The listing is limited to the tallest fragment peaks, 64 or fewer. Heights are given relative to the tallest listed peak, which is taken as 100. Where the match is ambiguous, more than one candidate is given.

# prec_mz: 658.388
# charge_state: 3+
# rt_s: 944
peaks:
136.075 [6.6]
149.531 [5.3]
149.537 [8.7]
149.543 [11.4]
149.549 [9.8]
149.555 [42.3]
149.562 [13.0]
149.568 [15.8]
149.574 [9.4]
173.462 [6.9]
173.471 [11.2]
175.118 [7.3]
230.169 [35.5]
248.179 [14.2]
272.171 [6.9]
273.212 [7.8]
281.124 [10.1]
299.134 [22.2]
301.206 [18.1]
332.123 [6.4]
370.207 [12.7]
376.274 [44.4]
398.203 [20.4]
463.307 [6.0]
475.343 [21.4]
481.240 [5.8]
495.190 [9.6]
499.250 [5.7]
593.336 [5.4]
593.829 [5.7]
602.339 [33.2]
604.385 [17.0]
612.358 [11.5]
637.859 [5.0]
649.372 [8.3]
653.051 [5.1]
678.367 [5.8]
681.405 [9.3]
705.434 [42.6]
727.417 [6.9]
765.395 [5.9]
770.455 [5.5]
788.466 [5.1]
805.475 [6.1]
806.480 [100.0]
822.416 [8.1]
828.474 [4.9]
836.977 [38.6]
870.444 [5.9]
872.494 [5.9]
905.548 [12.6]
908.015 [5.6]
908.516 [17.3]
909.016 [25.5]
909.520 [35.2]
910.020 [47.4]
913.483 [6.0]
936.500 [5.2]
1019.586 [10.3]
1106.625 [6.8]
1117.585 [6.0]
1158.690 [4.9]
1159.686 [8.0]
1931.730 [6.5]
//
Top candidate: [TMT6plex]-APVDEEEQLK[TMT6plex]K[TMT6plex] - near certain
Modifications: a TMT 6/10/11-plex tag on the N-terminus, a TMT 6/10/11-plex tag on K10 and a TMT 6/10/11-plex tag on K11
Chemical formula: C79[13C]12H152N17[15N]3O27
Monoisotopic mass: 1972.1449 Da
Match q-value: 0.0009
Protein: Putative ATP-binding cassette (ABC) transporter protein (CTHT_0059190, G0SD73)
Residues: 383-393
Taxon: Chaetomium thermophilum
Measured neutral mass: 1972.142 Da
Identified fragments: [(230.169, "intact tag"), (273.212, "a1"), (301.206, "b1"), (376.274, "y1"), (612.358, "b4"), (681.405, "y7^2"), (788.466, "y9^2"), (828.474, "y10-17^2"), (836.977, "y10^2"), (870.444, "b6")]

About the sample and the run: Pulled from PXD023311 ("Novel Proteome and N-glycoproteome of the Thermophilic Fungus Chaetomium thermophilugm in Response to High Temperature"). Sample: Thermochaetoides thermophila. Conditions of this sample: strain: CGMCC 3.17990; material: mycelium; medium: CCM medium; time: 3 days growth; temperature: 30, 50 and 55 °C mixed in one TMT set; fraction: 6. Cleaved with trypsin. Precursors were fragmented using HCD; instrument: Q Exactive Plus.